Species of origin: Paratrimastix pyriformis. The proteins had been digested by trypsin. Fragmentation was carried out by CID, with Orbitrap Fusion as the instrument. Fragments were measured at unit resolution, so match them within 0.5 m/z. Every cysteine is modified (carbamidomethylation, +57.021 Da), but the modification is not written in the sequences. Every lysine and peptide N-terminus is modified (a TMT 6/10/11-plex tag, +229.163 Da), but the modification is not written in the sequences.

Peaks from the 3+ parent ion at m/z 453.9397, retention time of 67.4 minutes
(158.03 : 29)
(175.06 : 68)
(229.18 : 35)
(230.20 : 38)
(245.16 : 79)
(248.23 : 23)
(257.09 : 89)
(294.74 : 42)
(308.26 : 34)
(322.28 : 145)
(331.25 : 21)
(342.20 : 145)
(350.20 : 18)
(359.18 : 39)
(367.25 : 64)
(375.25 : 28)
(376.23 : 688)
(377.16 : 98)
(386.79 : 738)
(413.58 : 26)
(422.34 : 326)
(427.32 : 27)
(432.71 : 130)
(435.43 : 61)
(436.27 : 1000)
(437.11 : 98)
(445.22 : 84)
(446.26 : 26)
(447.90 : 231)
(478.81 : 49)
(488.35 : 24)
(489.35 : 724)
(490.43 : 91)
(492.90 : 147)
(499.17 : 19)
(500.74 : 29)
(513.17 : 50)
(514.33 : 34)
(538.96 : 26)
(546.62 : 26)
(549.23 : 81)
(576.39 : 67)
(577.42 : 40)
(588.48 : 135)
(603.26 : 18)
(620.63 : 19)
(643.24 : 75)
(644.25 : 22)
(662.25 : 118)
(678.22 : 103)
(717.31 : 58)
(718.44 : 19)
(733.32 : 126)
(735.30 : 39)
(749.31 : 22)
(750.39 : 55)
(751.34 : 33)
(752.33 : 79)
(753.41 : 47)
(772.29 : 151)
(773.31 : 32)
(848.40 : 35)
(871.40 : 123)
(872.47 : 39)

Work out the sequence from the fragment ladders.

Precursor record: m/z 453.9397 | charge 3+ | neutral mass 1358.797 Da.

Starting from water plus a proton (19.018), the y series reads from the C-terminus:
y1 376.23: +357.21 = K(+229.16)
y2 489.35: +113.12 = L/I
y3 588.48: +99.13 = V
From the final y ion to the full peptide (MH+): 771.32 = a gap, left open

b series, N-terminal end first, starting from the mass of a proton (1.007):
b1 367.25: +366.24 = H with the terminal +229.16
b3 643.24: +275.99 = a gap consistent with E + F, or E + M(+15.99), or L/I + Y
b4 772.29: +129.05 = E
b5 871.40: +99.11 = V
Step from the final b ion to the whole peptide (MH+ - H2O): 470.39 = a gap consistent with K(+229.16) + L/I

The steps fix H(275.99 Da)EVLK, where a mass stands for residues that they leave open. Any L could be I.

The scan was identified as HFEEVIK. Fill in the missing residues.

Gap 275.99 -> FE (276.111)
Its calculated mass is 1358.796 Da, and the precursor gives 1358.797.

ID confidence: high
Assignments: b5 2+ at 436.27 | b4 2+ at 386.79 | y2 at 489.35 | y1 at 376.23 | precursor-H2O 3+ at 447.90 | b4 at 772.29 | b6 2+ at 492.90 | b3 2+ at 322.28 | y3 at 588.48 | b5 at 871.40 | y1 M+1 at 377.16 | y2 M+1 at 490.43 | y2 2+ at 245.16 | b3 at 643.24 | b1 at 367.25 | b5 M+1 at 872.47 | b4 M+1 at 773.31 | b3 M+1 at 644.25